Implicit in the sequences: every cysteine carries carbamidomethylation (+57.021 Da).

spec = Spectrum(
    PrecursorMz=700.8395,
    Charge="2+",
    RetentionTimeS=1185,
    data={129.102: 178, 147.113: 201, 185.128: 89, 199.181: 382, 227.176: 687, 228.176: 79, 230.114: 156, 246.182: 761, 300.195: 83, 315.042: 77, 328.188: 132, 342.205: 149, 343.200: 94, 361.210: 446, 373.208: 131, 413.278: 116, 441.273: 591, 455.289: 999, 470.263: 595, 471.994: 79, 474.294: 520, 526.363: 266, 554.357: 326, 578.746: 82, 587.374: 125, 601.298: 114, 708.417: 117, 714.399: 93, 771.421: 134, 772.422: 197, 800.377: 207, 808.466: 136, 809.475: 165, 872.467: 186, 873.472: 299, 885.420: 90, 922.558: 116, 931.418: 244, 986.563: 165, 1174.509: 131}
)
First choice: LLECHFMPPEK [very strong, 99%]
Mods: only the fixed ones
Explained intensity: 31%
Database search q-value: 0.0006
Protein's organism: Homo sapiens
Order taken from the database: E3-C4, H5-F6, P9-E10
Fragment matches:
  129.102 y1-H2O
  147.113 y1
  199.181 a2
  227.176 b2
  373.208 y3
  470.263 y4
  578.746 y9-H2O(2+)
  601.298 y5
  800.377 b6
  885.420 y7
  931.418 b7
  1174.509 y9

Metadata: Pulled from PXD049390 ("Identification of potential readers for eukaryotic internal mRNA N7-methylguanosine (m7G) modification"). This one is from Homo sapiens. Sample details: strain: HepG2; material: cell lysate; extract: biotinylated RNA probe streptavidin pull-down; fraction: gel band 06. Protein cleavage by trypsin. Acquisition instrument: Orbitrap Fusion Lumos.